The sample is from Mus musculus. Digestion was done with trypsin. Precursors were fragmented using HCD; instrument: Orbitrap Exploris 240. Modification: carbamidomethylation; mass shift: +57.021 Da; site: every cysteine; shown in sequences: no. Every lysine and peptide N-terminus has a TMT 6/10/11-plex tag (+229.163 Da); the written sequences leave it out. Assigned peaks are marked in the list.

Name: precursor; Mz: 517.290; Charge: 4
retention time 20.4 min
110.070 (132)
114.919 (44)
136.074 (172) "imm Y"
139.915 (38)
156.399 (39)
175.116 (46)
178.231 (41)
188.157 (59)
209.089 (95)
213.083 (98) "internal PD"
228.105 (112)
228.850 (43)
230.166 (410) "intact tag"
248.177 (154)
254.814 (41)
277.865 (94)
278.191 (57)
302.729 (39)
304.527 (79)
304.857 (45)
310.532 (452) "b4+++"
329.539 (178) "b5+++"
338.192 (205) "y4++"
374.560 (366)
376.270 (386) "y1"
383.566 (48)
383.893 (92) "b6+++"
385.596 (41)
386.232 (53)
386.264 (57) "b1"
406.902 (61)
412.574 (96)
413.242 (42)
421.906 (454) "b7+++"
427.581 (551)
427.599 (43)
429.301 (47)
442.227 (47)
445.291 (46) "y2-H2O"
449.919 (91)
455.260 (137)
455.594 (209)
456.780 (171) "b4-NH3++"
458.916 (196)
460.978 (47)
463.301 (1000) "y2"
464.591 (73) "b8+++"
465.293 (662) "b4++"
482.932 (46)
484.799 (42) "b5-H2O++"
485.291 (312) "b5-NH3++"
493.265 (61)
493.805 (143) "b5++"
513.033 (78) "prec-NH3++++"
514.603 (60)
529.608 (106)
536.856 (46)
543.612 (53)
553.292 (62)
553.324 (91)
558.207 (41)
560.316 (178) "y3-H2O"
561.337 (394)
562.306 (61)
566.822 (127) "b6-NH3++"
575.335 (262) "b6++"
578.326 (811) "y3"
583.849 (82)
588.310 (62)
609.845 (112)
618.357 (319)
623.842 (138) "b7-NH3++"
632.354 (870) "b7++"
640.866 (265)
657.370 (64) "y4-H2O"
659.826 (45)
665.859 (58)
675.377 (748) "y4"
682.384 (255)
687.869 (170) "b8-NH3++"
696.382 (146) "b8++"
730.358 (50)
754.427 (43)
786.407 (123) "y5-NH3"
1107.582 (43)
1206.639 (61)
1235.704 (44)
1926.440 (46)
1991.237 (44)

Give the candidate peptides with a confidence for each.
RKADGYNQPDSK [99%]

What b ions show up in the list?
b1, b4, b5, b6, b7 and b8.

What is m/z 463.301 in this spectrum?
m/z 463.301 is due to y2, that is, the last 2 residues (SK), charge 1+.

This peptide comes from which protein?
Heterogeneous nuclear ribonucleoprotein Q (Hnrnpr, Q8VHM5), residues 572 to 583.

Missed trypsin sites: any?
Cleavage did not occur after R1 and K2; the total is 2.